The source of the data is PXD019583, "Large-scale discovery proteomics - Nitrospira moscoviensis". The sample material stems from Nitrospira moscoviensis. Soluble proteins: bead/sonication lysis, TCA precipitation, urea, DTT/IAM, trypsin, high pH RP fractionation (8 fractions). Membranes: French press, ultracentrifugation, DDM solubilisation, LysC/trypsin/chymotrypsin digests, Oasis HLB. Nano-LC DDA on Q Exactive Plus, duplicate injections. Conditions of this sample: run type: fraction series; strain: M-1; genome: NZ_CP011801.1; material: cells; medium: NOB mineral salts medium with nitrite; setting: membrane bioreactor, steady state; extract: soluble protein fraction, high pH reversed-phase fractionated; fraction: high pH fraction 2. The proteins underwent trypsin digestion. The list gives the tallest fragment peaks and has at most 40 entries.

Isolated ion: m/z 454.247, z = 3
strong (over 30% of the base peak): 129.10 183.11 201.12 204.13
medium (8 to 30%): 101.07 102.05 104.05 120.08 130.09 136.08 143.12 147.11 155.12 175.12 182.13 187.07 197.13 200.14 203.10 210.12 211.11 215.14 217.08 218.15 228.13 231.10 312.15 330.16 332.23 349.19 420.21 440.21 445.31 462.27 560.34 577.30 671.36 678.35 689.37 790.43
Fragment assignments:
y1 +K: 147.11
y2 +G: 204.13
y3 +K: 332.23
y4 +I: 445.31
y5 +D: 560.34
y6 +E: 689.37
y7 +T: 790.43
b2 +QV: 228.13
y1-H2O: 129.10
y1-NH3: 130.09
y6-H2O: 671.36
b2-H2O: 210.12
b2-NH3: 211.11
b3-NH3: 312.15
b4-H2O: 440.21
a1: 101.07
a2: 200.14
immonium E: 102.05
Peptide: QVTELTEDIKGK (99%)
Mods: none
Formula: C58H101N15O22
Theoretical neutral mass: 1359.7246 Da
Share of listed intensity explained: 43%
Backbone bonds with an ion: 8 of 11
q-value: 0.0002
Protein match: Hypoxanthine phosphoribosyltransferase (hpt, A0A0K2GBF0)
Position in protein: 81-92
Protein's organism: Nitrospira moscoviensis
Probably co-isolated: EVTDLMAK (2+), giving y2 218.15, b3 330.16, y3 349.19, y4 462.27, y5 577.30, y6 678.35